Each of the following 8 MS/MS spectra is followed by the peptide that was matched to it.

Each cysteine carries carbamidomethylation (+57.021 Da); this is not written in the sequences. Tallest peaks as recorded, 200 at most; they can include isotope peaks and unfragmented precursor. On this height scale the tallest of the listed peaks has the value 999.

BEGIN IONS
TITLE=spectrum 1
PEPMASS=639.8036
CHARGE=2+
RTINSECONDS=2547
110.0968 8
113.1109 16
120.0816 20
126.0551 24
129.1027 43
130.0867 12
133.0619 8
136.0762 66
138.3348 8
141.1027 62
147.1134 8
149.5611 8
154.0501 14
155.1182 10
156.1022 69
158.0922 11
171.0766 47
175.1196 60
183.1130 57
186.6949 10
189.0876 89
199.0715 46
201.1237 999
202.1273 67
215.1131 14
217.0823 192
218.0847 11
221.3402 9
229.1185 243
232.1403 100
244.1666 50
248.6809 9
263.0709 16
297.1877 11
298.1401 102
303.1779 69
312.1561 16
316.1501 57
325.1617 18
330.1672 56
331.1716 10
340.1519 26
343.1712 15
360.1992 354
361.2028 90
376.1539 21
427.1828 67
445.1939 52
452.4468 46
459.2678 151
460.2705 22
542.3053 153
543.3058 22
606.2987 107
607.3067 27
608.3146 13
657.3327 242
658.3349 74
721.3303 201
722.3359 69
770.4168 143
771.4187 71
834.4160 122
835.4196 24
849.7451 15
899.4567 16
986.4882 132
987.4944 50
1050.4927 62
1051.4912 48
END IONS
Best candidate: DISELDM(+15.99)VGAGR
Confidence: confident
Elemental formula: C51H87N15O21S; Intensity explained: 87%; Bond coverage: 10 of 11; Source protein: Negative elongation factor A (NELFA, Q9H3P2); Residues: 258-269; Taxon: Homo sapiens; Measured neutral mass: 1277.593 Da
Marked peaks:
201.1237: a_2
360.1992: y_4
229.1185: b_2
657.3327: y_7-CH4SO
721.3303: y_7
217.0823: int. SE
542.3053: y_6-CH4SO
459.2678: y_5
770.4168: y_8-CH4SO
986.4882: y_10-CH4SO
834.4160: y_8
606.2987: y_6
298.1401: b_3-H2O
232.1403: y_2
361.2028: y_4 iso1
189.0876: int. SE-CO
658.3349: y_7-CH4SO iso1
771.4187: y_8-CH4SO iso1
722.3359: y_7 iso1
303.1779: y_3
202.1273: a_2 iso1
427.1828: b_4-H2O
1050.4927: y_10
175.1196: y_1
316.1501: b_3
330.1672: int. ISE
445.1939: b_4
987.4944: y_10-CH4SO iso1
1051.4912: y_10 iso1
199.0715: int. SE-H2O
607.3067: y_6 iso1
835.4196: y_8 iso1
543.3058: y_6-CH4SO iso1
460.2705: y_5 iso1
376.1539: int. LDM(+15.99)
263.0709: int. DM(+15.99)
312.1561: int. ISE-H2O
899.4567: y_9-CH4SO
343.1712: y_4-NH3
215.1131: y_2-NH3
608.3146: y_6 iso2
158.0922: y_1-NH3
218.0847: int. SE iso1
331.1716: int. ISE iso1

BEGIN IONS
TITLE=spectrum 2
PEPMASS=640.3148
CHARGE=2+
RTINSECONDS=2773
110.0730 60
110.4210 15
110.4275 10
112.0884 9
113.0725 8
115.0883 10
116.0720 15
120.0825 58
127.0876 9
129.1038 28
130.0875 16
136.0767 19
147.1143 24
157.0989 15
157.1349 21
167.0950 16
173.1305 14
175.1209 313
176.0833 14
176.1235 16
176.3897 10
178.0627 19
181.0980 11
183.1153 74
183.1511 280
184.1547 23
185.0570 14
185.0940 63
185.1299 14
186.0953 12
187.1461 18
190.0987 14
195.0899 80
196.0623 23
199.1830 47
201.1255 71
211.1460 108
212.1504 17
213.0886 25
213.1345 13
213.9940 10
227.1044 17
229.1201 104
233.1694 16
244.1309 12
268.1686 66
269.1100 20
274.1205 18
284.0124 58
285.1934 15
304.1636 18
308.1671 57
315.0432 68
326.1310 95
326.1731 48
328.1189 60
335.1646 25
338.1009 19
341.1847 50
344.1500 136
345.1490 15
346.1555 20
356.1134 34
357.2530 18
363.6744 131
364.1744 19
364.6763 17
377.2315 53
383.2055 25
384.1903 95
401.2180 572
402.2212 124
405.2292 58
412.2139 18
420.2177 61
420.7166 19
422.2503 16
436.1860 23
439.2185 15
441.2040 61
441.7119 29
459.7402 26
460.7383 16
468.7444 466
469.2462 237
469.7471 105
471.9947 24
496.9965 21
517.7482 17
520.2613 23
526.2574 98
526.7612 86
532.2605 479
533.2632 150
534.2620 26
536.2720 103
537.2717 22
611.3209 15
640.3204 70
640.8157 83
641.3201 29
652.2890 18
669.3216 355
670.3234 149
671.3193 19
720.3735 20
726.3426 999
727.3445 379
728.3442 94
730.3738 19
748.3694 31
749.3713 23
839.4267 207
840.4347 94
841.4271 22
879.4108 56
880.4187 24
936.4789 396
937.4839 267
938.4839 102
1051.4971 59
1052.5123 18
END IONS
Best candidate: LDDPLGHMPER
Confidence: confident
Elemental formula: C54H86N16O18S; Intensity explained: 84%; Bond coverage: 9 of 10; Source protein: Myeloid differentiation primary response protein MyD88 (MYD88, Q99836); Residues: 150-160; Taxon: Homo sapiens; Measured neutral mass: 1278.615 Da
Marked peaks:
726.3426: y_6
401.2180: y_3
532.2605: y_4
468.7444: y_8++
936.4789: y_8
727.3445: y_6 iso1
669.3216: y_5
175.1209: y_1
183.1511: int. PL-CO
937.4839: y_8 iso1
469.2462: y_8++ iso1
839.4267: y_7
533.2632: y_4 iso1
670.3234: y_5 iso1
344.1500: b_3
363.6744: y_6++
402.2212: y_3 iso1
211.1460: int. PL
469.7471: y_8++ iso2
229.1201: b_2
536.2720: b_5-H2O
938.4839: y_8 iso2
526.2574: y_9++
384.1903: y_3-NH3
326.1310: int. GHM
728.3442: y_6 iso2
840.4347: y_7 iso1
526.7612: y_9++ iso1
195.0899: int. GH
201.1255: a_2
268.1686: int. PLG
185.0940: int. DP-CO
441.2040: b_4
420.2177: y_7++
110.0730: H immonium
328.1189: int. DDP
405.2292: int. PLGH
879.4108: b_8
326.1731: int. DPL
748.3694: b_7
534.2620: y_4 iso2
459.7402: y_8-H2O++
383.2055: y_3-H2O
213.0886: int. DP
335.1646: y_5++
880.4187: b_8 iso1
184.1547: int. PL-CO iso1
749.3713: b_7 iso1
537.2717: b_5-H2O iso1
269.1100: int. HM
720.3735: a_7
420.7166: y_7++ iso1
364.1744: y_6++ iso1
652.2890: y_5-NH3
304.1636: y_2
517.7482: y_9-NH3++
364.6763: y_6++ iso2
227.1044: int. PE
212.1504: int. PL iso1
176.1235: y_1 iso1
167.0950: int. GH-CO
439.2185: int. LGHM
186.0953: int. DP-CO iso1
112.0884: R-NH3 immonium

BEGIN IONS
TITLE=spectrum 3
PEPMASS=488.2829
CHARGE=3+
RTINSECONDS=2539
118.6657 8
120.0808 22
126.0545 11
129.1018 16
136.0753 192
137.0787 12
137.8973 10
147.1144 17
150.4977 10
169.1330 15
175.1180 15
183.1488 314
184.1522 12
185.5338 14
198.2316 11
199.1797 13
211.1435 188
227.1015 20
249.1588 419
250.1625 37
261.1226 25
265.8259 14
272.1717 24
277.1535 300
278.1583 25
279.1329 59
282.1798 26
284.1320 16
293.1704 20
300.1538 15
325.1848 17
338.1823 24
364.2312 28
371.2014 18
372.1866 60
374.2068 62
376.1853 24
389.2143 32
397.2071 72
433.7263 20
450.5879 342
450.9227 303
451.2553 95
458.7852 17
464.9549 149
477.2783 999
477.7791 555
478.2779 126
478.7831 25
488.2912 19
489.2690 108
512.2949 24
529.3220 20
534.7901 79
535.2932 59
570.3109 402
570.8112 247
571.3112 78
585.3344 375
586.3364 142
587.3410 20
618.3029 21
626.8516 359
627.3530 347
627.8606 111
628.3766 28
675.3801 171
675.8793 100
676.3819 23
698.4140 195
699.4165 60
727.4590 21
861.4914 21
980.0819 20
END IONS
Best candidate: LPLADPEVVTRPR
Confidence: confident
Elemental formula: C65H111N19O19; Intensity explained: 66%; Bond coverage: 9 of 12; Source protein: Rho GTPase-activating protein SYDE1 (SYDE1, Q6ZW31); Residues: 626-638; Taxon: Homo sapiens; Measured neutral mass: 1461.827 Da
Marked peaks:
477.2783: y_8++
477.7791: y_8++ iso1
570.3109: y_10++
626.8516: y_11++
627.3530: y_11++ iso1
450.5879: y_12+++
183.1488: a_2
450.9227: y_12+++ iso1
570.8112: y_10++ iso1
211.1435: b_2
675.3801: y_12++
478.2779: y_8++ iso2
627.8606: y_11++ iso2
675.8793: y_12++ iso1
451.2553: y_12+++ iso2
534.7901: y_9++
571.3112: y_10++ iso2
397.2071: int. PLAD
535.2932: y_9++ iso1
364.2312: y_6++
282.1798: int. PLA
478.7831: y_8++ iso3
272.1717: y_2
512.2949: y_4-NH3
676.3819: y_12++ iso2
727.4590: y_6
227.1015: int. PE
529.3220: y_4
175.1180: y_1
300.1538: int. LAD
184.1522: a_2 iso1

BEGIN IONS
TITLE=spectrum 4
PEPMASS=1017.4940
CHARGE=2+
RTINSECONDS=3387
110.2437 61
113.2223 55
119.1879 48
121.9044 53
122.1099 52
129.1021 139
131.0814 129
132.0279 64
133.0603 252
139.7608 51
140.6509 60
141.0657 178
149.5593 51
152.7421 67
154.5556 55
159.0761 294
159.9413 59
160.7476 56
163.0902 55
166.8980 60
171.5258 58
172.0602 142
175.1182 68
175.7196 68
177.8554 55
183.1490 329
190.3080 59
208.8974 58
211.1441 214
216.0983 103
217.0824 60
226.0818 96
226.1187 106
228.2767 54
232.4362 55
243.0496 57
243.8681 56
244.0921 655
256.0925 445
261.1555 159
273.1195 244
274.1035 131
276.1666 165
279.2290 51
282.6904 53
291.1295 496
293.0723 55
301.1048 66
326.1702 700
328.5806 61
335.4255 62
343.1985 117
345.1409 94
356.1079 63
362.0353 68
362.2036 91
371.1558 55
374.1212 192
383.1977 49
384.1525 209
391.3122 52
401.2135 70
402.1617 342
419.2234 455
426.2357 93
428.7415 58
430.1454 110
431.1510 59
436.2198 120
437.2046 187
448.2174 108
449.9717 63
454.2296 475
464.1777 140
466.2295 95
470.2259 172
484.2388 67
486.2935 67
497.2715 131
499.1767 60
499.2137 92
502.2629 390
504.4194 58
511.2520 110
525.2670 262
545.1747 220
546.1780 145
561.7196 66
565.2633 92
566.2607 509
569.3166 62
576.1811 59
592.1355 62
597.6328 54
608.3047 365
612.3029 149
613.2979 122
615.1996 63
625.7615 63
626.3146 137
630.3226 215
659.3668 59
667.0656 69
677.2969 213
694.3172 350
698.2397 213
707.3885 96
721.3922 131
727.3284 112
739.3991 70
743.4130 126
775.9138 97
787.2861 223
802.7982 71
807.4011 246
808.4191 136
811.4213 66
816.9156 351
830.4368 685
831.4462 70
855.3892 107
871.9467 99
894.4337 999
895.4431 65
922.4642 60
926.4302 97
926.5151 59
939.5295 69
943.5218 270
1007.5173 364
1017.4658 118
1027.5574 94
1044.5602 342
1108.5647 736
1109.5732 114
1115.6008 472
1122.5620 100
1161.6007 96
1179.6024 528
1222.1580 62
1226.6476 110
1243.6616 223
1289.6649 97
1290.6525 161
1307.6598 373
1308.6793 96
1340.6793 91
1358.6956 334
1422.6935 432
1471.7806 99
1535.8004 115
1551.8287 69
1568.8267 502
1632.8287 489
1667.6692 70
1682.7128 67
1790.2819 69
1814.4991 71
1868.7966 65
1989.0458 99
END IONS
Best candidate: GTDQPLDQATISLQM(+15.99)GTNK
Confidence: confident
Elemental formula: C83H140N24O33S; Intensity explained: 61%; Bond coverage: 16 of 18; Source protein: Calponin-1 (CNN1, P51911); Residues: 194-212; Taxon: Homo sapiens; Measured neutral mass: 2032.973 Da
Marked peaks:
894.4337: y_8
1108.5647: y_10
326.1702: int. PLD
830.4368: y_8-CH4SO
244.0921: int. DQ
1179.6024: y_11
566.2607: y_5
1568.8267: y_15-CH4SO
1632.8287: y_15
454.2296: int. DQPL
1115.6008: y_11-CH4SO
419.2234: y_4
256.0925: b_3-H2O
1422.6935: y_13
502.2629: y_5-CH4SO
1307.6598: y_12
1007.5173: y_9
816.9156: y_15++
694.3172: y_6
402.1617: b_4
1358.6956: y_13-CH4SO
183.1490: int. PL-CO
159.0761: b_2
943.5218: y_9-CH4SO
525.2670: int. PLDQA
807.4011: y_7
273.1195: int. GTN
1243.6616: y_12-CH4SO
630.3226: y_6-CH4SO
211.1441: int. PL
677.2969: y_6-NH3
384.1525: b_4-H2O
141.0657: b_2-H2O
261.1555: y_2
612.3029: b_6
129.1021: y_1-H2O
626.3146: int. PLDQAT
274.1035: b_3
131.0814: a_2
1109.5732: y_10 iso1
727.3284: b_7
855.3892: b_8
226.1187: int. QP
216.0983: int. TN
1471.7806: y_14-CH4SO
871.9467: y_16-H2O++
1161.6007: y_11-H2O
345.1409: int. TDQ
499.2137: b_5
1340.6793: b_13
362.2036: y_3
401.2135: y_4-H2O
831.4462: y_8-CH4SO iso1
895.4431: y_8 iso1
217.0824: int. TD

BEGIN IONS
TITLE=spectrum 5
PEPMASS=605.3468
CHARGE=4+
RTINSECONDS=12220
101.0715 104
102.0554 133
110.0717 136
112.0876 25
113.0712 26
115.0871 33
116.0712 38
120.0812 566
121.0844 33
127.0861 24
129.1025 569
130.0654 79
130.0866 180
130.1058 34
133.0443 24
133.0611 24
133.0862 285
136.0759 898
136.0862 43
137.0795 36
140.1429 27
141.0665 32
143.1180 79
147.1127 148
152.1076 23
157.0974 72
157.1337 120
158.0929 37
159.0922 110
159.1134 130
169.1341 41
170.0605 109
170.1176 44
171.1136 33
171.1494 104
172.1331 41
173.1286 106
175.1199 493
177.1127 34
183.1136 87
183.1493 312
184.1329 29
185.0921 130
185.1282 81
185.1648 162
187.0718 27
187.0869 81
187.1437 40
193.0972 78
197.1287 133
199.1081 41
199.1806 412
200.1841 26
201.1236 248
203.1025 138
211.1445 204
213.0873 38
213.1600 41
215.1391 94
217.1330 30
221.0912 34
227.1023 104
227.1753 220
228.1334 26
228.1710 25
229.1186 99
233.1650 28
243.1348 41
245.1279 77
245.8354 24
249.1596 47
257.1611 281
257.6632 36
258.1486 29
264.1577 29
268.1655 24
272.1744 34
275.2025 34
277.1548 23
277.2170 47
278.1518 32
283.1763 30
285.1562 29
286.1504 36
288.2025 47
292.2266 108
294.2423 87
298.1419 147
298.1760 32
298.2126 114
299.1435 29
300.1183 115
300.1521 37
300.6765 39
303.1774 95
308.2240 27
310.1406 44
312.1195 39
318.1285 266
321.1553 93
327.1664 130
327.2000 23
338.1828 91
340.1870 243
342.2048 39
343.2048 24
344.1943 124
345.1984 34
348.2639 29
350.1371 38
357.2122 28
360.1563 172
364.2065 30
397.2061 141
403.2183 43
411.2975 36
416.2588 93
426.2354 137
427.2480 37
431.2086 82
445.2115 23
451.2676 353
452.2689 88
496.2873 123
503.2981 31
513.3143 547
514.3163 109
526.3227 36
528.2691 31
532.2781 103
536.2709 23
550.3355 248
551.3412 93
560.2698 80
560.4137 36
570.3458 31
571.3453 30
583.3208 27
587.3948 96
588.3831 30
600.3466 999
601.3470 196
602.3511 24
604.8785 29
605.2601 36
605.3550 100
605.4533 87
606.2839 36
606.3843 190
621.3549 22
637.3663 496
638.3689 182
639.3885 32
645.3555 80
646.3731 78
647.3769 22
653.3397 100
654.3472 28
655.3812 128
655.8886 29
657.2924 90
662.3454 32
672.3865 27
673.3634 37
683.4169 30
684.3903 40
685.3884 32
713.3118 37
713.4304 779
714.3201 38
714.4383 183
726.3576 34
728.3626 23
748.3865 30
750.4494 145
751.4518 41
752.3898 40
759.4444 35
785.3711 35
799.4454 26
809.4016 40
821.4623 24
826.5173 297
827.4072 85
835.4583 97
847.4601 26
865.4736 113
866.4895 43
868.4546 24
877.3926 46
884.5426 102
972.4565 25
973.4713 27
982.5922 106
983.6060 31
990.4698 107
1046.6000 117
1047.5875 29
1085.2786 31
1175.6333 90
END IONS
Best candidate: KIDLTTIVKPEAPFDLSVIYR
Confidence: probable
Elemental formula: C113H184N26O32; Intensity explained: 27%; Bond coverage: 11 of 20; Measured neutral mass: 2417.358 Da
Marked peaks:
136.0759: Y immonium
120.0812: F immonium
637.3663: y_5
175.1199: y_1
451.2676: y_3
550.3355: y_4
340.1870: b_3-NH3
638.3689: y_5 iso1
360.1563: int. PFD
298.1419: int. PEA
750.4494: y_6
426.2354: int. KPEA
102.0554: E immonium
655.3812: b_12++
865.4736: y_7
884.5426: b_8
551.3412: y_4 iso1
321.1553: y_2-NH3
338.1828: y_2
452.2689: y_3 iso1
560.2698: int. PFDLS
751.4518: y_6 iso1
342.2048: int. IDL
158.0929: y_1-NH3
137.0795: Y immonium iso1
121.0844: F immonium iso1
299.1435: int. PEA iso1
655.8886: b_12++ iso1
357.2122: b_3
672.3865: b_6
847.4601: y_7-H2O
112.0876: R-NH3 immonium

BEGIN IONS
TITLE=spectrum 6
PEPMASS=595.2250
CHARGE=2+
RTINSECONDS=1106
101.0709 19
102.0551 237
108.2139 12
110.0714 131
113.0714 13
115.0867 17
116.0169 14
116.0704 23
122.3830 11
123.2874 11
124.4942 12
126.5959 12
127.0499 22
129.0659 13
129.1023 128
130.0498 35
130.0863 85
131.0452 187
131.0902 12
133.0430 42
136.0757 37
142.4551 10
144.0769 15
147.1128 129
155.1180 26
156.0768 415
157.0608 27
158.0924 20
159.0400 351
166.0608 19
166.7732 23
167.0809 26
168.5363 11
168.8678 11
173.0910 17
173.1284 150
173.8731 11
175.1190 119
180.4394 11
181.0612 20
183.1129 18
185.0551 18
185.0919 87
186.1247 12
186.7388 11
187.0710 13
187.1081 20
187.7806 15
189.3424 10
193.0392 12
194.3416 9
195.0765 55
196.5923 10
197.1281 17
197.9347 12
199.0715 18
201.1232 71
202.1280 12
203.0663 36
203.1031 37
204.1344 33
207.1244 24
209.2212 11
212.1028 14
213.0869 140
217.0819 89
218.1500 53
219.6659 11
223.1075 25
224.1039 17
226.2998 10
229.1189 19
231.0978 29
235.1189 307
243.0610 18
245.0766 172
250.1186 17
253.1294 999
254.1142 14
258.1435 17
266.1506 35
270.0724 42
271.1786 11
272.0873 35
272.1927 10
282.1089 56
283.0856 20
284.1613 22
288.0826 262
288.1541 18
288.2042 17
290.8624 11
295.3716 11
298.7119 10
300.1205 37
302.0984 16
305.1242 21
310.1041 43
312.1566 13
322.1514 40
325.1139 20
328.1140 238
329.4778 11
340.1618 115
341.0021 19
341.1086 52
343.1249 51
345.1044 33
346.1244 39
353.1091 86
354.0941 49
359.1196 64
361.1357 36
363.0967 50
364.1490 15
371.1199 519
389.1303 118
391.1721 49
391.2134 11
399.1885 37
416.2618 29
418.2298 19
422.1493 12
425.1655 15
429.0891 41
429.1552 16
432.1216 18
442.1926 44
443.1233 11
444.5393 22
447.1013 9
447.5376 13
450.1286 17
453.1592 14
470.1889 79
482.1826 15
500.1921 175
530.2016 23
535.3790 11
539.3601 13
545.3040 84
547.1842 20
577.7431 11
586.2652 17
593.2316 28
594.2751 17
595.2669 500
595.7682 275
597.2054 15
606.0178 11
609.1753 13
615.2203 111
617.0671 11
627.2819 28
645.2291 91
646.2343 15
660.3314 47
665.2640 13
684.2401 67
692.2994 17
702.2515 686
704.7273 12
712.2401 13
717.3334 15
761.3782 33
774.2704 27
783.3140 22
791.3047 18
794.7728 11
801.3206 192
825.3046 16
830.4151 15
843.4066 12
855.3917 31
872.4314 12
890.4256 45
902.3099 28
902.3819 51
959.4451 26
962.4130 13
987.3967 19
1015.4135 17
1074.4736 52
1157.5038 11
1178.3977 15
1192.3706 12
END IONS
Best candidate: (+43.01)-DETVSDCSPH
Confidence: confident
Elemental formula: C45H68N14O22S; Intensity explained: 55%; Bond coverage: 9 of 9; Source protein: F-actin-capping protein subunit beta (CAPZB, P47756); Residues: 200-209; Taxon: Homo sapiens; Measured neutral mass: 1188.435 Da
Marked peaks:
253.1294: y_2
702.2515: y_6
371.1199: b_3-H2O
156.0768: y_1
159.0400: b_1
235.1189: y_2-H2O
288.0826: b_2
102.0551: E immonium
801.3206: y_7
131.0452: a_1
500.1921: y_4
173.1284: int. TV-CO
213.0869: int. ET-H2O
110.0714: H immonium
389.1303: b_3
340.1618: y_3
615.2203: y_5
185.0919: int. SP
470.1889: b_4-H2O
201.1232: int. TV
684.2401: y_6-H2O
363.0967: int. SDC
133.0430: C(cam) immonium
270.0724: b_2-H2O
322.1514: y_3-H2O
203.1031: int. ET-CO
203.0663: int. SD
361.1357: a_3
231.0978: int. ET
167.0809: int. SP-H2O
783.3140: y_7-H2O
187.1081: int. VS
185.0551: int. SD-H2O
183.1129: int. TV-H2O
288.1541: int. TVS
450.1286: int. SDCS
597.2054: y_5-H2O
482.1826: y_4-H2O
202.1280: int. TV iso1

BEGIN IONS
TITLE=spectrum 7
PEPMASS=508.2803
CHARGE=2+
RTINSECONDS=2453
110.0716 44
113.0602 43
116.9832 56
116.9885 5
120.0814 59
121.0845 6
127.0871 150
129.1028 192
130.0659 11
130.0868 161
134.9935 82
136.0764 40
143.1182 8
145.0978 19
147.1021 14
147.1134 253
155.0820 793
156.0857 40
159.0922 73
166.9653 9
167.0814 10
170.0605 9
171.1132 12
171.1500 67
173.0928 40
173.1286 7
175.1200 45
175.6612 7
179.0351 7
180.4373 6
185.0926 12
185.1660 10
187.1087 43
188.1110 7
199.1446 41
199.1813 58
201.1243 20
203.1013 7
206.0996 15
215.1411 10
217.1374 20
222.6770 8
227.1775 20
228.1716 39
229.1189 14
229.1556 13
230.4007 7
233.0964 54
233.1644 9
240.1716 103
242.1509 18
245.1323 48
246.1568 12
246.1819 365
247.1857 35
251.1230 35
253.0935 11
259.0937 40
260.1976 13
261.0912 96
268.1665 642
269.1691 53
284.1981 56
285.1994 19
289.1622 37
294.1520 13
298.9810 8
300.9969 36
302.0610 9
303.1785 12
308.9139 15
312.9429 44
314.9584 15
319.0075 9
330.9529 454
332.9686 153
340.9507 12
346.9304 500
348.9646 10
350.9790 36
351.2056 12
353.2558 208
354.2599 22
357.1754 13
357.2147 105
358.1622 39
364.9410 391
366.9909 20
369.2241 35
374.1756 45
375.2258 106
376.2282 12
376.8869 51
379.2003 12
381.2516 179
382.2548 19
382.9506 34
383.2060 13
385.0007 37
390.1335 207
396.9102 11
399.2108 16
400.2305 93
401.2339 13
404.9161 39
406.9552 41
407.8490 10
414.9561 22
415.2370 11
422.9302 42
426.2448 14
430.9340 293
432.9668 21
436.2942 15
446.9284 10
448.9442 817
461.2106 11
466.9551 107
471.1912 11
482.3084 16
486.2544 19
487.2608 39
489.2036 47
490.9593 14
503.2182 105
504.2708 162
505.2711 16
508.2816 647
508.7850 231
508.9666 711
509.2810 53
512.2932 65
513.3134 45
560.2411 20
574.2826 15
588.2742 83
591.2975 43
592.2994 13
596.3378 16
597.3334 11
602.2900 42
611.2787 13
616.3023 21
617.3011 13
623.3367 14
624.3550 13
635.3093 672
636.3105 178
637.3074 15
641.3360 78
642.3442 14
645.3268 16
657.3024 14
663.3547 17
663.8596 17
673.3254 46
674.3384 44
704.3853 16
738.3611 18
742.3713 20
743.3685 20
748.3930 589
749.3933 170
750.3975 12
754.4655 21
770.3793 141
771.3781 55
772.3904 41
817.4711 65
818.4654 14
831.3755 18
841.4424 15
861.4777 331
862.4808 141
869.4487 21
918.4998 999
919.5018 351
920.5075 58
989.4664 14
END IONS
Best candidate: PGLIMEQ(+0.98)VK
Confidence: confident
Elemental formula: C45H78N10O14S; Intensity explained: 61%; Bond coverage: 8 of 8; Source protein: Mitochondrial import inner membrane translocase subunit Tim13 (TIMM13, Q9Y5L4); Residues: 19-27; Taxon: Homo sapiens; Measured neutral mass: 1014.546 Da
Marked peaks:
918.4998: y_8
155.0820: b_2
635.3093: y_5
508.2816: parent++
268.1665: b_3
748.3930: y_6
246.1819: y_2
919.5018: y_8 iso1
861.4777: y_7
147.1134: y_1
508.7850: parent++ iso1
353.2558: a_4
390.1335: int. MEQ(+0.98)
129.1028: y_1-H2O
381.2516: b_4
636.3105: y_5 iso1
749.3933: y_6 iso1
504.2708: y_4
130.0868: y_1-NH3
127.0871: a_2
770.3793: b_7
862.4808: y_7 iso1
375.2258: y_3
357.2147: y_3-H2O
503.2182: int. IMEQ(+0.98)
240.1716: a_3
261.0912: int. ME
641.3360: b_6
512.2932: b_5
199.1813: int. LI-CO
920.5075: y_8 iso2
284.1981: int. GLI
771.3781: b_7 iso1
233.0964: int. ME-CO
269.1691: b_3 iso1
245.1323: int. IM
489.2036: int. MEQ(+0.98)V
374.1756: int. IME
259.0937: int. EQ(+0.98)
156.0857: b_2 iso1
487.2608: int. LIME
358.1622: int. EQ(+0.98)V
228.1716: y_2-H2O
247.1857: y_2 iso1
354.2599: a_4 iso1
869.4487: b_8
217.1374: int. IM-CO
227.1775: int. LI
201.1243: int. Q(+0.98)V-CO
486.2544: y_4-H2O
285.1994: int. GLI iso1
382.2548: b_4 iso1
505.2711: y_4 iso1
642.3442: b_6 iso1
229.1189: int. Q(+0.98)V
229.1556: y_2-NH3
376.2282: y_3 iso1
750.3975: y_6 iso2
171.1132: int. GL
415.2370: int. GLIM
143.1182: int. GL-CO

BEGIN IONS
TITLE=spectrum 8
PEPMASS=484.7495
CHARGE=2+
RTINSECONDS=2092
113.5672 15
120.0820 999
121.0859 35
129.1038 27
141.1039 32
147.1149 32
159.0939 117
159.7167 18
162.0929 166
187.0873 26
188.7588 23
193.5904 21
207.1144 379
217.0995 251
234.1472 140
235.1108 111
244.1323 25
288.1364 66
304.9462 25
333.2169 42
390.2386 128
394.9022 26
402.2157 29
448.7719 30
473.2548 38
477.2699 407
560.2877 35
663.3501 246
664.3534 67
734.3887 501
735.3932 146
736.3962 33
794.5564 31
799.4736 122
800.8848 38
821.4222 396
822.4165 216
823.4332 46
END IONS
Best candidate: FSAWSGVSK
Confidence: confident
Elemental formula: C45H65N11O13; Intensity explained: 82%; Bond coverage: 8 of 8; Source protein: Cytokine receptor common subunit gamma (IL2RG, P31785); Residues: 307-315; Taxon: Homo sapiens; Measured neutral mass: 967.484 Da
Marked peaks:
120.0820: F immonium
734.3887: y_7
477.2699: y_5
821.4222: y_8
207.1144: a_2
217.0995: b_2-H2O
663.3501: y_6
735.3932: y_7 iso1
234.1472: y_2
390.2386: y_4
159.0939: W immonium
235.1108: b_2
664.3534: y_6 iso1
288.1364: b_3-H2O
333.2169: y_3
121.0859: F immonium iso1
736.3962: y_7 iso2
147.1149: y_1
402.2157: y_8-H2O++
129.1038: y_1-H2O
244.1323: int. SGV

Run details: The material is from Homo sapiens. How were the ions fragmented? By HCD.